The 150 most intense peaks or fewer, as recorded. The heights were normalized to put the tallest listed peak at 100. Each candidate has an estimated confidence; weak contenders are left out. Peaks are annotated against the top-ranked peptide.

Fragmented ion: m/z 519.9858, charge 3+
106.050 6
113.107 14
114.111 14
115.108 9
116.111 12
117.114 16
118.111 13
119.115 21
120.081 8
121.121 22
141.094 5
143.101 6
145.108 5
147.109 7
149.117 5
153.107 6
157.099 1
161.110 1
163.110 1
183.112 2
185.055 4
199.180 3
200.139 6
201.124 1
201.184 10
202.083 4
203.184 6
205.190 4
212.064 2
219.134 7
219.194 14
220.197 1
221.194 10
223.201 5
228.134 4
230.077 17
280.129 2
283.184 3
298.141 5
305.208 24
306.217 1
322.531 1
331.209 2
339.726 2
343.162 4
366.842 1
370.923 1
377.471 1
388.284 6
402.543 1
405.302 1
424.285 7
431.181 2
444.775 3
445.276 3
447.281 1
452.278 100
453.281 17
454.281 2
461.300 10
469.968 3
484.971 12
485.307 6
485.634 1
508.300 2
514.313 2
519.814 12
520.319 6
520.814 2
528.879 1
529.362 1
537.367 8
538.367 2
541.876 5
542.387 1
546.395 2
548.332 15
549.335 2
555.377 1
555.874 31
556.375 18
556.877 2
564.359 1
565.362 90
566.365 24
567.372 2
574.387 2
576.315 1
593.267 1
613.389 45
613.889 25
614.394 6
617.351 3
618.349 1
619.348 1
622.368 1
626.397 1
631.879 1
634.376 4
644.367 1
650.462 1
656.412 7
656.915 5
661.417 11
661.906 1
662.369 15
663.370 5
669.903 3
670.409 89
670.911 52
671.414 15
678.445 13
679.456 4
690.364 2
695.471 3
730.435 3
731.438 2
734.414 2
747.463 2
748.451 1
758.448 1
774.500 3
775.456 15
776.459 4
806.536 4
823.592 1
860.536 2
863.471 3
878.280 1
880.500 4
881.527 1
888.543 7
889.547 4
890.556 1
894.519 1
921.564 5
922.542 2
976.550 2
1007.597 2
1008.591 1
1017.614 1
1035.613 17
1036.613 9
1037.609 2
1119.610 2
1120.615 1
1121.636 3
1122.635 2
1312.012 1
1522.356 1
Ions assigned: y1 106.05, y2 219.13, y5 880.50, b1 452.28, b2 565.36, b3 678.45, b4(2+) 555.87, b5(2+) 613.39, b6(2+) 670.41, y2-H2O 201.12, y5-NH3 863.47, y6-NH3 976.55, a1 424.29, a2 537.37, precursor-NH3(3+) 514.31, int NI-CO 200.14, int DN-CO 202.08, int NI 228.13, int DN 230.08, int DNI 343.16, int K(+304.21)D 548.33, int IK(+304.21)D 661.42, int K(+304.21)DN 662.37, int IIK(+304.21)D 774.50, int IK(+304.21)DN 775.46, reporter 113.11, reporter 114.11, reporter 115.11, reporter 116.11, reporter 117.11, reporter 118.11, reporter 119.12, reporter 121.12, b1 iso1 453.28, b1 iso2 454.28, a2 iso1 538.37, int K(+304.21)D iso1 549.34, b4(2+) iso1 556.38, b4(2+) iso2 556.88, b2 iso1 566.37, b2 iso2 567.37, b5(2+) iso1 613.89, b5(2+) iso2 614.39, int K(+304.21)DN iso1 663.37, b6(2+) iso1 670.91, b6(2+) iso2 671.41, int IK(+304.21)DN iso1 776.46
Sequence: (+304.21)-FIIK(+304.21)DNIS
Certainty: secure, 99%
Elemental formula: C58[13C]14H120N16[15N]2O19
Monoisotopic mass: 1556.9388 Da
Precursor mass error: -2.0 ppm
Matched intensity: 69%
Bonds covered: 7 of 7
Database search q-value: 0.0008
Species: Phaeodactylum tricornutum
Neutral mass: 1556.936 Da

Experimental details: Organism(s): Phaeodactylum tricornutum. For digestion, trypsin was used. Measured on LTQ Orbitrap Velos.